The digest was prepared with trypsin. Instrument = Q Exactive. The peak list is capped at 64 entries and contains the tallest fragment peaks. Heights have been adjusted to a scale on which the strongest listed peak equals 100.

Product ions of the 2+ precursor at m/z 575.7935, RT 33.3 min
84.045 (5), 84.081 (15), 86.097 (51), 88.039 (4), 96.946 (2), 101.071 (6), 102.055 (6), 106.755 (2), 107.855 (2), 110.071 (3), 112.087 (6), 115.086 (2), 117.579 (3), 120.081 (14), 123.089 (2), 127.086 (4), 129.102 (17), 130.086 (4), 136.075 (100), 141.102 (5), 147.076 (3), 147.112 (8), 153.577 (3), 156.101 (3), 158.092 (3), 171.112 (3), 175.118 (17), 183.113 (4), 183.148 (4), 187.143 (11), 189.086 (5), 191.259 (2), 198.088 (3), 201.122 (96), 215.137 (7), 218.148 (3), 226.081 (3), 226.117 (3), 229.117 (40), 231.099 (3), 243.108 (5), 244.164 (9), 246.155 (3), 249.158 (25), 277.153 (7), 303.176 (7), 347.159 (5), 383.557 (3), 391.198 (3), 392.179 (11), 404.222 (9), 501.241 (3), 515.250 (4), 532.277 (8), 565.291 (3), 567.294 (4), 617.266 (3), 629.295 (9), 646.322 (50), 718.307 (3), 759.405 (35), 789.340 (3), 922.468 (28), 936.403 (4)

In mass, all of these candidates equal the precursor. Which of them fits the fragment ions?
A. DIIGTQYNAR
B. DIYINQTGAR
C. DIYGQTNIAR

Choose B, DIYINQTGAR. Count the b and y ions that match: 4 for A, 10 for B and 6 for C.

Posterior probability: 0.99
Ion assignments:
175.12,y1
246.16,y2
303.18,y3
404.22,y4
532.28,y5
646.32,y6
759.41,y7
922.47,y8
229.12,b2
392.18,b3
158.09,y1-17
515.25,y5-17
629.30,y6-17
88.04,a1
201.12,a2
243.11,int(NQ)
249.16,int(IY-28)
277.15,int(IY)
391.20,int(YIN)
84.05,imm Q-17
86.10,imm L/I
101.07,imm Q
112.09,imm R-17
136.08,imm Y